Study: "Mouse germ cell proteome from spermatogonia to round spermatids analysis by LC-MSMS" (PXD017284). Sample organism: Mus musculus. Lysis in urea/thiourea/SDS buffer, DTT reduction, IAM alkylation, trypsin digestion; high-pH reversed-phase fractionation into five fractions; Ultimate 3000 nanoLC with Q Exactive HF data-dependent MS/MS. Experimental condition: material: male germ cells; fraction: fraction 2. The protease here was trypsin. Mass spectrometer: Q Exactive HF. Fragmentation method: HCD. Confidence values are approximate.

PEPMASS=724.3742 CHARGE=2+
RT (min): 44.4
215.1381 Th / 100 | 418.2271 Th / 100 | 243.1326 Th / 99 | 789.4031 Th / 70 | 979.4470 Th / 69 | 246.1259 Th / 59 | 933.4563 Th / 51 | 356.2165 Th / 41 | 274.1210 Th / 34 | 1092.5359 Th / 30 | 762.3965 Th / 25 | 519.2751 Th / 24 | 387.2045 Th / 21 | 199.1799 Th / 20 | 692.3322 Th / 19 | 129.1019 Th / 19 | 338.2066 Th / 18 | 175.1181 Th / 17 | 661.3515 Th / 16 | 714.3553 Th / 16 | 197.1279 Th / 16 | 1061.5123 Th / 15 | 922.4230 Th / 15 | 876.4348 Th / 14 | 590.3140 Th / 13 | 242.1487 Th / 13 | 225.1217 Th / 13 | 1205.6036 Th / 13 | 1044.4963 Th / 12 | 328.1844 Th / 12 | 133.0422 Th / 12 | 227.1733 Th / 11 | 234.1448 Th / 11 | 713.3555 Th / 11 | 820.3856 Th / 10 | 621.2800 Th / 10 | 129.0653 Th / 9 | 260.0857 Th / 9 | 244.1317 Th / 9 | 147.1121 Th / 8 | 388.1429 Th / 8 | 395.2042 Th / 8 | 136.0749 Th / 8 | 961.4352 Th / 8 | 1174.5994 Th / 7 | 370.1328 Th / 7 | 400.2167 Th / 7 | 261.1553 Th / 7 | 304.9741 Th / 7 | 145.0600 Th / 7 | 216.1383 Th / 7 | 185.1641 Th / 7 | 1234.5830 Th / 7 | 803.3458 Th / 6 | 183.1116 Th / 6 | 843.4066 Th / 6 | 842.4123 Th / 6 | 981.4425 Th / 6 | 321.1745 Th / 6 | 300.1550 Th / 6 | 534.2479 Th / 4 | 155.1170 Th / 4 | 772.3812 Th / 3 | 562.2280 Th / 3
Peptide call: EILLGC(cam)TAATPSSK, 99%
Mods: carbamidomethylation on C6
Calculated mass: 1446.7388 Da
Precursor mass error: -3.4 ppm
Share of listed intensity explained: 55%
Bonds covered: 12 of 13
Neutral mass: 1446.734 Da
Residues the ladder does not order: E1-I2
Fragment ions:
  147.1121 y(1)
  234.1448 y(2)
  321.1745 y(3)
  418.2271 y(4)
  519.2751 y(5)
  590.3140 y(6)
  661.3515 y(7)
  762.3965 y(8)
  922.4230 y(9)
  979.4470 y(10)
  1092.5359 y(11)
  1205.6036 y(12)
  243.1326 b(2)
  356.2165 b(3)
  129.1019 y(1)-18
  400.2167 y(4)-18
  961.4352 y(10)-18
  225.1217 b(2)-18
  338.2066 b(3)-18
  215.1381 a(2)
  199.1799 int(IL-28)
  227.1733 int(IL)
  133.0422 immonium C(cam)
Further peaks fit a co-eluting peptide: AGSGDQGSPPC(cam)FLR/2 at m/z 724.83, with b(2) 129.0653, y(1) 175.1181, b(5) 388.1429, y(6) 789.4031, y(7) 876.4348, y(8) 933.4563, y(9) 1061.5123